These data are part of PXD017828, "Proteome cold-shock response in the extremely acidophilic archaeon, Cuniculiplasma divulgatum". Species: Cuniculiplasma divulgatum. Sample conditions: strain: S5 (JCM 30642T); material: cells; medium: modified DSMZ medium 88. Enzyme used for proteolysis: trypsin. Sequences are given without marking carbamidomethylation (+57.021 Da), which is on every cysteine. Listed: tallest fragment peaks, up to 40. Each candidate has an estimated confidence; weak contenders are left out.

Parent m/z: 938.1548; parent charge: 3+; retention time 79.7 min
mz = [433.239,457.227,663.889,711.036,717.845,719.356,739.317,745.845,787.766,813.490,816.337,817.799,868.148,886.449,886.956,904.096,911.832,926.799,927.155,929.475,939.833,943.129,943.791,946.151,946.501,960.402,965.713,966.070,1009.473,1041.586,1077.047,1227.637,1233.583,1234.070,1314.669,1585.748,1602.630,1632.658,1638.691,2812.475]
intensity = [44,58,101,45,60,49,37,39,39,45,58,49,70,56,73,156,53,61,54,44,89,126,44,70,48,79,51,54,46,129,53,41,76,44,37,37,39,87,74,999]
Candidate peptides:
- IDHISTGGGALISYLSGEPMPVLESLR, 60%
- something unlisted, 40%
Observed mass: 2811.443 Da
Labelled peaks:
y7: 813.490
y9: 1041.586
y11: 1227.637
y12: 1314.669
b18^2: 886.449
y16-18^2: 886.956
prec: 2812.475